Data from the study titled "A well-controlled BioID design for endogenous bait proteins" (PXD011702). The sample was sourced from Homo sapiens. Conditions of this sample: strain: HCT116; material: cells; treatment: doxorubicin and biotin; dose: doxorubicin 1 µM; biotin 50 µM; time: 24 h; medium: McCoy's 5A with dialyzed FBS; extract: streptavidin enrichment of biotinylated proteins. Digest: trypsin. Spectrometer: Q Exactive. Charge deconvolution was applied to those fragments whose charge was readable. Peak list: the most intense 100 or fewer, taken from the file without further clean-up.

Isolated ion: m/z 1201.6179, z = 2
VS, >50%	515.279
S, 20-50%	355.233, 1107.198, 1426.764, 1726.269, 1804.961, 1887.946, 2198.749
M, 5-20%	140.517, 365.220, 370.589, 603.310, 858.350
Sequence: ISTEVGITNVDLSTVDKDQSIAP
Conf.: 0.40
Close rivals: something unlisted (0.60)
Labelled peaks: 515.279 y(5), 1887.946 b(18)